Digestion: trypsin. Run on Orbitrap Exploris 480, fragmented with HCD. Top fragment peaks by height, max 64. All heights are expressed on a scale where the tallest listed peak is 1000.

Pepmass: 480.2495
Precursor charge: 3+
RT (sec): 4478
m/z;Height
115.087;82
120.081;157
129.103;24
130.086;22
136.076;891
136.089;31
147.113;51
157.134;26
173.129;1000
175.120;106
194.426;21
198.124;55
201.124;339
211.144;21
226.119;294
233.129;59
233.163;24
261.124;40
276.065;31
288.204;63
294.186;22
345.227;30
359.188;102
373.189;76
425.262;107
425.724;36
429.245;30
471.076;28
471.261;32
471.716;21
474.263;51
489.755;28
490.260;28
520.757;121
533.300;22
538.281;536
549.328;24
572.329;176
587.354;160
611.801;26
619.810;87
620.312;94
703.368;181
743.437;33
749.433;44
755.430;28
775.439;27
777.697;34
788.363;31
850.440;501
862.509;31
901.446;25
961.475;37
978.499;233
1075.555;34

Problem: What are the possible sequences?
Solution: SLYPQFMFHLR
Est. probability: 99%

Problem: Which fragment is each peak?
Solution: {"120.081": "imm(F)", "136.076": "imm(Y)", "173.129": "a2", "175.120": "y1", "198.124": "internal PQ-28", "201.124": "b2", "226.119": "internal PQ", "233.129": "internal YP-28", "261.124": "internal YP", "288.204": "y2", "359.188": "y8(3+)", "373.189": "internal PQF", "425.262": "y3", "425.724": "y6(2+)", "489.755": "y7(2+)", "490.260": "y7(2+)+i", "538.281": "y8(2+)", "572.329": "y4", "619.810": "y9(2+)", "620.312": "y9(2+)+i", "703.368": "y5", "850.440": "y6", "961.475": "y7-17", "978.499": "y7", "1075.555": "y8"}